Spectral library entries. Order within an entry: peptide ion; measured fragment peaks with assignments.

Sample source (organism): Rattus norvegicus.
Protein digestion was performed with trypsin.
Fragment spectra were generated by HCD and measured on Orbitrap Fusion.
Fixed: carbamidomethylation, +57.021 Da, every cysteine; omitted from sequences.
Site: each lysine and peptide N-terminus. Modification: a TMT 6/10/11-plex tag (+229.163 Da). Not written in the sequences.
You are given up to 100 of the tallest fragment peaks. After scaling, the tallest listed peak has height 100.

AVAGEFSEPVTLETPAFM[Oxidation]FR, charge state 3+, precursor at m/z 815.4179
<pre>
120.081 = 41 imm F
136.075 = 3
141.102 = 8 internal-PA-28
158.092 = 4 y1-17
169.097 = 8 internal-PA
169.133 = 47 internal-PV-28
175.119 = 16 y1
181.097 = 3
183.149 = 4
185.092 = 4
187.144 = 22 internal-TL-28
197.128 = 17 internal-PV
199.071 = 5 internal-SE-18
201.123 = 6 internal-VT
209.092 = 4
213.087 = 6
215.139 = 10 internal-TL
217.082 = 5 internal-SE
217.097 = 8
230.170 = 35 whole tag
231.113 = 3
235.119 = 3
243.134 = 4 internal-LE
248.181 = 3
254.150 = 5
273.212 = 8 a1
280.165 = 40 internal-PVT-18
298.176 = 23 internal-PVT
301.207 = 30 b1
305.161 = 6 y2-17
306.168 = 4
315.259 = 5
316.165 = 6 internal-PAF
322.187 = 9 y2
343.255 = 8
344.182 = 4 internal-TLE
348.167 = 3
363.190 = 6
372.281 = 9 a2
376.276 = 8
383.266 = 3
388.198 = 5
391.198 = 3
392.694 = 4 y6(2+)
399.203 = 8
400.276 = 38 b2
405.225 = 4 y3-64
428.261 = 7
437.237 = 6
443.318 = 4 a3
446.242 = 3
459.277 = 3
469.223 = 3 y3
471.313 = 32 b3
501.759 = 5
523.345 = 5
528.334 = 29 b4
535.266 = 5
552.293 = 8 y4-64
577.351 = 4
581.350 = 4
616.292 = 5 y4
623.331 = 7 y5-64
629.382 = 23 a5
635.321 = 5
656.375 = 3
657.377 = 100 b5
703.356 = 9
720.383 = 56 y6-64
772.403 = 4
776.450 = 11 a6
777.404 = 15
780.450 = 8
784.381 = 15 y6
797.476 = 19
799.387 = 5
804.445 = 36 b6
821.430 = 30 y7-64
863.483 = 7 a7
873.467 = 26 b7-18
885.428 = 8 y7
891.478 = 30 b7
932.461 = 7
950.472 = 32 y8-64
974.514 = 5
992.524 = 21 a8
1002.508 = 21 b8-18
1014.469 = 7 y8
1019.516 = 4
1020.519 = 58 b8
1030.488 = 7
1063.556 = 15 y9-64
1117.570 = 4 b9
1120.577 = 5
1127.554 = 3 y9
1146.594 = 4
1164.603 = 24 y10-64
1228.602 = 4 y10
1263.674 = 4 y11-64
1360.723 = 8 y12-64
</pre>
How sure: 99%

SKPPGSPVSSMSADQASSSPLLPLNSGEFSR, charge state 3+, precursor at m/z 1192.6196
<pre>
120.081 = 8 imm F
138.055 = 11
157.097 = 6
158.092 = 9 y1-17
169.133 = 14
175.119 = 21 y1
181.598 = 11
183.149 = 49 internal-PL-28
188.160 = 8
200.103 = 6 internal-QA
202.082 = 8 internal-NS
211.144 = 28 internal-PL
230.170 = 100 whole tag
242.113 = 6 internal-PGS
244.093 = 14 internal-DQ
245.124 = 10 y2-17
252.098 = 5
274.103 = 10 internal-SAD
280.165 = 7 internal-SPL-18
284.161 = 7 internal-SPV
289.207 = 7 a1
298.176 = 7 internal-SPL
311.171 = 7
315.130 = 11 internal-ADQ
317.202 = 11 b1
323.737 = 10
325.187 = 23 internal-PLN
337.734 = 13 b2(2+)
339.166 = 13 internal-PPGS
353.182 = 6
367.197 = 5
386.261 = 9 b3(2+)
388.146 = 9 internal-NSGE
392.194 = 8 y3-17
409.220 = 17 y3
463.298 = 14 b5(2+)
492.816 = 26
497.808 = 17 b6-18(2+)
506.814 = 57 b6(2+)
507.292 = 8
517.331 = 6
524.340 = 11
541.343 = 9
546.833 = 6
555.341 = 6 b7(2+)
581.257 = 8
590.878 = 17
595.285 = 10 y5
595.868 = 7 b8-18(2+)
598.283 = 8 internal-PLNSGE
604.874 = 34 b8(2+)
622.319 = 5
628.457 = 7
634.391 = 6
634.896 = 6
639.385 = 13 b9-18(2+)
646.466 = 34 a2
648.390 = 35 b9(2+)
656.450 = 7 b2-18
664.306 = 5 y6-18
674.399 = 6
674.461 = 62 b2
677.909 = 11
682.316 = 13 y6
682.901 = 36 b10-18(2+)
691.907 = 24 b10(2+)
692.409 = 25 b10(2+) 13C
696.425 = 6
748.422 = 9 b11-18(2+)
757.429 = 7 b11(2+)
771.515 = 8 b3
779.332 = 10 y7-17
791.936 = 10 b12-18(2+)
792.439 = 11 b12-18(2+) 13C
796.358 = 13 y7
800.943 = 12 b12(2+)
801.446 = 13 b12(2+) 13C
885.471 = 5
893.974 = 11 b14(2+)
894.477 = 28
902.488 = 6
909.439 = 7 y8
925.589 = 11 b5
958.005 = 6 b15(2+)
958.506 = 8 b15(2+) 13C
984.626 = 13 a6
988.482 = 7 y19(2+)
989.473 = 14 y9-17
994.607 = 6 b6-18
1006.495 = 77 y9
1012.620 = 28 b6
1113.485 = 6
1119.581 = 9 y10
1180.748 = 7
1209.741 = 7
1329.714 = 21 y12
1330.718 = 23 y12 13C
1417.749 = 10
1504.783 = 5
1590.811 = 7 y15
</pre>
How sure: 99%

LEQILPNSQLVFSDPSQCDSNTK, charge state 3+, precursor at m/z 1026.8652
<pre>
120.081 = 16 imm F
157.097 = 2 internal-PS-28
167.081 = 9 internal-PS-18
169.133 = 2
173.149 = 2
175.119 = 3
181.061 = 3
183.149 = 2 internal-LP-28
184.108 = 5 internal-PN-28
185.092 = 6 internal-PS
185.165 = 3
186.153 = 2
188.159 = 5
195.076 = 3
197.128 = 3
198.087 = 2 internal-SQ-18
202.082 = 2 internal-NS
202.119 = 2
211.144 = 2 internal-LP
212.103 = 26 internal-PN
213.087 = 3 internal-DP
214.155 = 2
216.098 = 7 internal-SQ
219.149 = 3
224.139 = 2
226.118 = 3
229.167 = 3
230.170 = 55 whole tag
248.181 = 16
254.114 = 2
271.140 = 3
281.124 = 11 internal-PNS-18
282.109 = 3
287.191 = 2
295.140 = 3 internal-PSQ-18
298.151 = 10
299.135 = 15 internal-PNS
312.129 = 3 internal-NSQ-18
313.114 = 2
313.151 = 4 internal-PSQ
313.244 = 2
315.260 = 7 a1
316.162 = 13
317.202 = 2
329.181 = 3 internal-SQL
329.239 = 3
330.141 = 3 internal-NSQ
332.124 = 3
343.255 = 11 b1
376.276 = 21 y1
382.172 = 3
392.156 = 3
399.199 = 2
409.183 = 12
410.167 = 7
427.194 = 17 internal-PNSQ
444.302 = 5 a2
472.297 = 31 b2
477.324 = 14 y2
489.324 = 6
501.324 = 2
502.326 = 2
512.283 = 3
522.267 = 3
523.250 = 3
540.277 = 7 internal-PNSQL
572.361 = 16 a3
574.340 = 2 y3-17
588.206 = 2 internal-PSQCD
591.367 = 9 y3
600.356 = 93 b3
660.387 = 4 y4-18
678.399 = 24 y4
685.445 = 24 a4
712.446 = 4
713.440 = 94 b4
714.398 = 4
775.411 = 2 y5-18
782.536 = 2
793.425 = 10 y5
798.529 = 10 a5
799.482 = 2
800.435 = 4
825.520 = 4
826.524 = 100 b5
913.520 = 4
935.442 = 2 y6-18
936.431 = 2 y6-17
953.457 = 10 y6
1029.043 = 2
1037.618 = 6 b7
1064.487 = 4 y7-17
1124.652 = 3 b8
1141.681 = 2
1168.548 = 7 y8
1247.589 = 2 y9-18
1248.574 = 4 y9-17
1252.709 = 3 b9
1265.598 = 15 y9
1506.890 = 2
</pre>
How sure: 99%

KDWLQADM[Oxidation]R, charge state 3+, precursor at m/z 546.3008
<pre>
136.076 = 1
157.108 = 2 y1-18
158.092 = 7 y1-17
159.092 = 2 imm W
173.150 = 2
175.119 = 15 y1
188.160 = 2
199.108 = 2
230.170 = 20 whole tag
231.133 = 3
241.130 = 6
247.197 = 1
248.181 = 11
258.156 = 100 y2-64
272.173 = 3
280.221 = 8
294.218 = 4 b1(2+)
302.731 = 2
303.223 = 3
315.131 = 1 internal-QAD
315.739 = 16
322.155 = 15 y2
337.734 = 2
351.230 = 7
351.732 = 88 b2(2+)
356.157 = 2
373.184 = 2 y3-64
376.277 = 4
430.774 = 10
432.312 = 2
433.310 = 2
443.283 = 1
444.221 = 2 y4-64
444.271 = 2
444.772 = 24 b3(2+)
486.815 = 1
487.316 = 19
492.825 = 2
500.815 = 3
500.962 = 3
501.314 = 22 b4(2+)
509.827 = 6
519.295 = 2
524.635 = 3
524.969 = 41 parent-64(3+)
541.294 = 2
544.332 = 4
548.337 = 4
551.346 = 12
555.253 = 2
564.843 = 2
565.343 = 32 b5(2+)
572.279 = 6 y5-64
578.351 = 2
586.865 = 3
600.862 = 11 b6(2+)
609.375 = 2
622.383 = 6
635.372 = 2
644.379 = 9
649.368 = 2 b7-18(2+)
649.863 = 4 b7-17(2+)
657.875 = 5
658.375 = 71 b7(2+)
672.369 = 3
678.403 = 2
685.364 = 5 y6-64
686.887 = 2
699.378 = 2
699.889 = 2
700.880 = 3
702.457 = 6 b2
707.887 = 13
708.387 = 17
715.415 = 2
730.404 = 5
843.496 = 1
844.492 = 2
846.499 = 2
871.442 = 19 y7-64
888.536 = 3 b3
933.516 = 2
934.514 = 2
937.522 = 2
971.552 = 2
972.551 = 2
973.625 = 2 a4
974.560 = 2
986.470 = 4 y8-64
1001.619 = 4 b4
1086.578 = 1
1157.616 = 7
1158.615 = 8
1160.624 = 6
1161.623 = 7
1256.637 = 3
1258.639 = 3
1260.643 = 1
1262.659 = 3
1264.651 = 3
</pre>
How sure: 99%

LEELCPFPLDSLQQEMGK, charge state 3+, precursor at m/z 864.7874
<pre>
120.081 = 4 imm F
133.043 = 9 imm C(cam)
167.081 = 2
173.128 = 5 internal-SL-28
173.150 = 2
176.160 = 2
183.149 = 27 internal-PL-28
188.160 = 2
195.076 = 2
201.123 = 2 internal-SL
203.066 = 4 internal-DS
211.119 = 2
211.144 = 11 internal-PL
212.103 = 3
217.134 = 33 internal-PF-28
223.071 = 2
229.118 = 2 internal-LD
230.170 = 39 whole tag
239.114 = 5
240.098 = 10 internal-QE-18
241.082 = 3
242.150 = 4 internal-LQ
245.129 = 6 internal-PF
248.181 = 2
254.186 = 2
257.125 = 4 internal-QQ
258.109 = 3 internal-QE
270.145 = 2
280.166 = 2
298.140 = 7 internal-LDS-18
315.260 = 7 a1
316.151 = 3 internal-LDS
326.171 = 38 internal-PLD
343.255 = 14 b1
352.114 = 4
357.716 = 4
368.157 = 3 internal-QQE-18
369.141 = 5
376.277 = 21 y1
385.209 = 3
386.168 = 2 internal-QQE
392.227 = 5
395.193 = 18
402.218 = 3 y5-18(2+)
405.160 = 4 internal-CPF
413.203 = 14 internal-PLDS
432.295 = 2
433.298 = 63 y2
437.731 = 3
444.303 = 5 a2
466.247 = 5 y6-18(2+)
472.297 = 23 b2
480.282 = 7
498.293 = 5
508.277 = 5
526.288 = 3 internal-PLDSL
564.339 = 54 y3
570.292 = 2 internal-PFPLD
573.345 = 14 a3
583.329 = 2 b3-18
600.338 = 2
601.340 = 82 b3
654.346 = 4 internal-PLDSLQ
675.371 = 7 y4-18
686.429 = 13 a4
693.381 = 36 y4
696.414 = 2 b4-18
713.427 = 2
714.424 = 70 b4
731.451 = 4
765.435 = 2
783.446 = 30
803.428 = 5 y5-18
804.414 = 12 y5-17
821.439 = 23 y5
828.450 = 2
830.466 = 3
836.509 = 5
846.460 = 39 a5
856.444 = 4 b5-18
857.434 = 3
873.452 = 3
874.455 = 100 b5
880.498 = 3
914.462 = 4
915.451 = 3
931.486 = 5 y6-18
932.472 = 14 y6-17
949.498 = 15 y6
971.508 = 9 b6
1062.582 = 4 y7
1090.580 = 29 a7
1118.575 = 44 b7
1132.590 = 2 y8-17
1149.613 = 5 y8
1247.619 = 2 y9-17
1264.640 = 5 y9
1328.711 = 2 b9
1443.739 = 3 b10
1474.777 = 4 y11
</pre>
How sure: 99%

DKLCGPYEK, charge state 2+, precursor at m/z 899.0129
<pre>
120.921 = 2
122.981 = 1
135.791 = 1
138.267 = 1
153.215 = 2
153.603 = 1
154.772 = 2
155.126 = 5
156.123 = 3
158.136 = 3
159.133 = 5
161.716 = 2
172.299 = 2
173.149 = 6
175.156 = 4
176.159 = 5
176.165 = 2
181.600 = 4
183.158 = 2
186.153 = 7
188.159 = 7
207.879 = 2
230.170 = 100 whole tag
230.177 = 7
247.196 = 2
248.181 = 4
263.656 = 2
273.212 = 9
301.207 = 6
313.244 = 4
315.112 = 3 internal-CGP
330.269 = 5
331.254 = 2
345.197 = 15 b1
376.276 = 22 y1
424.280 = 2
429.151 = 2
438.266 = 9
484.372 = 2
505.319 = 9 y2
510.346 = 3
516.799 = 3 b5(2+)
537.334 = 5
545.328 = 2
548.337 = 2
557.104 = 2
603.385 = 3
651.420 = 4
658.414 = 2
661.308 = 2
674.462 = 8 a2
702.455 = 13 b2
708.197 = 2
727.420 = 8
765.436 = 5 y4
766.435 = 6
787.546 = 7 a3
815.541 = 8 b3
820.452 = 2
821.953 = 3
822.456 = 13 y5
851.489 = 2
854.010 = 2
877.468 = 3
884.561 = 3
885.563 = 3
947.575 = 6 a4
955.130 = 2
975.569 = 3 b4
982.485 = 7 y6
1032.594 = 4 b5
1033.596 = 6
1087.674 = 2
1095.569 = 3 y7
1096.572 = 3 y7 13C
1114.264 = 2
1265.715 = 5
1295.712 = 3
1296.703 = 5
1299.714 = 3
1422.744 = 4
1506.041 = 3
1568.864 = 3
1639.898 = 7
1642.900 = 5
</pre>
How sure: 99%